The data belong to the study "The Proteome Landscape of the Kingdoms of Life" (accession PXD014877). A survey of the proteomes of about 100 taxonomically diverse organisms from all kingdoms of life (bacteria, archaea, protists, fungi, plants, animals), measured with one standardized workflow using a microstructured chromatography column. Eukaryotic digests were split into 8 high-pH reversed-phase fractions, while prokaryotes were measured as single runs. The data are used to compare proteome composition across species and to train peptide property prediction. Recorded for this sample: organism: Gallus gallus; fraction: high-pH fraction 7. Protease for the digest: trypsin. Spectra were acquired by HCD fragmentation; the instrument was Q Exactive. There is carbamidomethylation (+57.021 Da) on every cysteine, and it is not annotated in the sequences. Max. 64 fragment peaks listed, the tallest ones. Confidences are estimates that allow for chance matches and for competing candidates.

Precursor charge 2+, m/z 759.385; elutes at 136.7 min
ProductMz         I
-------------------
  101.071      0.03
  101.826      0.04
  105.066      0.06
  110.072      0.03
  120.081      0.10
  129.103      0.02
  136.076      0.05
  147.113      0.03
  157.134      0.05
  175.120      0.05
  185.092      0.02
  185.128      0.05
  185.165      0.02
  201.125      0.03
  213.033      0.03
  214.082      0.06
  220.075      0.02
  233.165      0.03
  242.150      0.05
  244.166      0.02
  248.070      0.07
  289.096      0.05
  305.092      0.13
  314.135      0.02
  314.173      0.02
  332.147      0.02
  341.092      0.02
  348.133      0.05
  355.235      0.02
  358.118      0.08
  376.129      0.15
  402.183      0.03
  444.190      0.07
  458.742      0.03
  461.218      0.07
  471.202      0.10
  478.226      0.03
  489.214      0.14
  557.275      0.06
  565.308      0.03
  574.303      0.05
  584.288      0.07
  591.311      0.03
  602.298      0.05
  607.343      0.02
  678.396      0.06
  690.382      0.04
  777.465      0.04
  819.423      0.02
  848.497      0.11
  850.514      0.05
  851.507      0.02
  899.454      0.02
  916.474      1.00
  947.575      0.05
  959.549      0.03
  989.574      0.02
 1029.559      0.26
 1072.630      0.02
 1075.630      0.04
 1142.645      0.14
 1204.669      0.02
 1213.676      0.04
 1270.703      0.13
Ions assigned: 175.120 = y1+ | 478.226 = y4+ | 591.311 = y5+ | 690.382 = y6+ | 819.423 = y7+ | 916.474 = y8+ | 458.742 = y8++ | 1029.559 = y9+ | 1142.645 = y10+ | 1213.676 = y11+ | 607.343 = y11++ | 1270.703 = y12+ | 248.070 = b2+ | 305.092 = b3+ | 376.129 = b4+ | 489.214 = b5+ | 602.298 = b6+ | 899.454 = y8-NH3+ | 358.118 = b4-H2O+ | 471.202 = b5-H2O+ | 584.288 = b6-H2O+ | 220.075 = a2+ | 348.133 = a4+ | 461.218 = a5+ | 574.303 = a6+ | 157.134 = int AL-CO | 185.128 = int AL | 201.125 = int LS | 242.150 = int GAL | 289.096 = int CGA | 355.235 = int GALL | 402.183 = int CGAL
Match: SCGALLPEVLSSER
Confidence in the match: 0.99
Modifications: only the fixed ones
Elemental formula: C63H108N18O23S
Matched intensity: 71%
Cleavages seen: 10 of 13
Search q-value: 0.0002
Taxon: Gallus gallus
Precursor neutral mass: 1516.755 Da
Order not fixed by the main ion series: S1-C2, S11-E13